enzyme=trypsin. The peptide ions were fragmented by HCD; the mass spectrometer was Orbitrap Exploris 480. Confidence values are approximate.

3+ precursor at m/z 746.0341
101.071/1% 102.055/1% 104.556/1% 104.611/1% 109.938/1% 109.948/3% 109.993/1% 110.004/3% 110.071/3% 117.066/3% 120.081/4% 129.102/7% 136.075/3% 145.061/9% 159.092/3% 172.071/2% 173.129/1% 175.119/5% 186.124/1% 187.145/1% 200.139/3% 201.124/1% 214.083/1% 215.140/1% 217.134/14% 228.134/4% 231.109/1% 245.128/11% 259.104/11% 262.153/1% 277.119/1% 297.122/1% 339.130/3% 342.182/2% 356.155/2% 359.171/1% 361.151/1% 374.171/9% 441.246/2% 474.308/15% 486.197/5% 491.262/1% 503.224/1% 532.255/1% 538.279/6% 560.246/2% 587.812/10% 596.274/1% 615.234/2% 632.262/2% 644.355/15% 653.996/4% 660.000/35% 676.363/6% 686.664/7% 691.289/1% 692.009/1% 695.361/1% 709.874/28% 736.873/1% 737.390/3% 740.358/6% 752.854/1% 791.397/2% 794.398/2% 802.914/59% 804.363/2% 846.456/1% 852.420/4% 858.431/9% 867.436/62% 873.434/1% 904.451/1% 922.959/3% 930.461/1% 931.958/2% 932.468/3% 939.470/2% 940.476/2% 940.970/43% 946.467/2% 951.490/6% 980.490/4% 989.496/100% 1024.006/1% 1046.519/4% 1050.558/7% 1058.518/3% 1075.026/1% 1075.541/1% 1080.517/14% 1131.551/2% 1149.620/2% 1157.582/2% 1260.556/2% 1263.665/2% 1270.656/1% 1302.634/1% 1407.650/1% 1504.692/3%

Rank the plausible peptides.
SGNPFEWMLVQRDSDLVSR - near certain, 99%

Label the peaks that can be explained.
immonium Q = 101.071, immonium E = 102.055, a2 = 117.066, immonium F = 120.081, b2 = 145.061, immonium W = 159.092, internal-GN = 172.071, y1 = 175.119, internal-PF-28 = 217.134, a3 = 231.109, internal-PF = 245.128, b3 = 259.104, y2 = 262.153, internal-FE = 277.119, b4-17 = 339.130, b4 = 356.155, internal-NPF = 359.171, internal-PFE = 374.171, y4 = 474.308, b5-17 = 486.197, b5 = 503.224, y9(2+) = 538.279, internal-PFEW = 560.246, y10(2+) = 587.812, b6 = 632.262, y11(2+) = 644.355, y16(3+) = 660.000, y6 = 676.363, internal-PFEWM = 691.289, y12(2+) = 709.874, parent-17(3+) = 740.358, y7 = 791.397, y13-17(2+) = 794.398, y13(2+) = 802.914, y14-18(2+) = 858.431, y14(2+) = 867.436, y8-17 = 930.461, y15-18(2+) = 931.958, y15-18(2+) 13C = 932.468, y15(2+) = 940.970, y16-18(2+) = 980.490, y16(2+) = 989.496, y17(2+) = 1046.519, y9-17 = 1058.518, y18(2+) = 1075.026, y9 = 1075.541, y10-17 = 1157.582
Likely co-fragmented peptide: NLNVVVDFVSASAR [z=2] - b2 = 228.134, b4 = 441.246, y7 = 737.390, y8 = 852.420, y9 = 951.490, y10 = 1050.558, y11 = 1149.620, y12 = 1263.665